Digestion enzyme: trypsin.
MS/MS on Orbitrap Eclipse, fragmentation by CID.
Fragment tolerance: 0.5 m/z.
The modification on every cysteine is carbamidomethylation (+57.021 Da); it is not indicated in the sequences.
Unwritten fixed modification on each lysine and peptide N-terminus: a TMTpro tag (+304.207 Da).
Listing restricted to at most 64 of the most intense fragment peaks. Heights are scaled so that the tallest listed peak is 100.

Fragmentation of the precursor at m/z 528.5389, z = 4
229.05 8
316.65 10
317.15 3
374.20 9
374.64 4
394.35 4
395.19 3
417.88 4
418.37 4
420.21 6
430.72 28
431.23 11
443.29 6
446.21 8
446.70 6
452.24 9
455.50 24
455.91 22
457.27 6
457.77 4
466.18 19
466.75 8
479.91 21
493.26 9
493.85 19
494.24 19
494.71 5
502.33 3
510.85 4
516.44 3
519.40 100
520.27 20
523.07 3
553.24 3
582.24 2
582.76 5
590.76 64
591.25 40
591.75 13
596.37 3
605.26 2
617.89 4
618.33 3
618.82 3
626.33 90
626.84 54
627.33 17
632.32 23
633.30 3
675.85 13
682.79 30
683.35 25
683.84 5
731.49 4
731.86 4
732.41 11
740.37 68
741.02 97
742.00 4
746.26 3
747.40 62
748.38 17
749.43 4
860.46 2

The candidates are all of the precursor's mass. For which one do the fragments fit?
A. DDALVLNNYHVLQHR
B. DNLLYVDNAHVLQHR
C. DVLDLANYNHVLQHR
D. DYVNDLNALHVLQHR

Choice C (DVLDLANYNHVLQHR). Matching the b and y ions to the spectrum gives 6 for A, 7 for B, 16 for C and 5 for D.

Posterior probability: 99%
Peak labels: 420.21 = b1 | 452.24 = y7++ | 455.91 = y11+++ | 494.24 = y12+++ | 519.40 = b2 | 520.27 = b2 M+1 | 553.24 = y4 | 590.76 = y9++ | 626.33 = y10++ | 632.32 = b3 | 633.30 = b3 M+1 | 682.79 = y11++ | 740.37 = y12++ | 747.40 = b4 | 748.38 = b4 M+1 | 860.46 = b5